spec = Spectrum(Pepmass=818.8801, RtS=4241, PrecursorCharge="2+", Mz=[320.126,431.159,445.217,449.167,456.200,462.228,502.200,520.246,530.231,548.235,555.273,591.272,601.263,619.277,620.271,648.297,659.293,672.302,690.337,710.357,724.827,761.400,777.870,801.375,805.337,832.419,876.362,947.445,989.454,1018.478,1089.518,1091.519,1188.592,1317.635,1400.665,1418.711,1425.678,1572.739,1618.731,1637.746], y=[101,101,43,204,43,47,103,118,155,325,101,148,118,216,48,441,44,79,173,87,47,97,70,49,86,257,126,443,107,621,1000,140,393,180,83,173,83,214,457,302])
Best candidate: M(ox)ATEVAADALGEEWK
Probability correct: 99%
Next best: nothing close
Mods: oxidation on M1
Chemical formula: C70H109N17O26S
Monoisotopic mass: 1635.7450 Da
Bonds covered: 10 of 14
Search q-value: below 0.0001
Protein match: Small ribosomal subunit protein eS6 (RPS6, P62753)
Position in protein: 32-46
Neutral mass: 1635.746 Da
Stretches of unproven order: M1-T3, E13-K15
Ions assigned: 462.228 (y3) | 591.272 (y4) | 648.297 (y5) | 832.419 (y7) | 947.445 (y8) | 1018.478 (y9) | 1089.518 (y10) | 1188.592 (y11) | 1317.635 (y12) | 320.126 (b3) | 449.167 (b4) | 548.235 (b5) | 619.277 (b6) | 805.337 (b8) | 876.362 (b9) | 989.454 (b10) | 1400.665 (y13-18) | 431.159 (b4-18) | 530.231 (b5-18) | 555.273 (b6-64) | 601.263 (b6-18) | 672.302 (b7-18)

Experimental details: Sample from Homo sapiens. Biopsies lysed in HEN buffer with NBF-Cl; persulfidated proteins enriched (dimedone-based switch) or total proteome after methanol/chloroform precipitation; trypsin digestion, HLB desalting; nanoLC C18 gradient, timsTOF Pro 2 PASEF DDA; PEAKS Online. Conditions of this sample: material: esophageal biopsy. Cleavage enzyme: trypsin. Recorded on timsTOF Pro 2.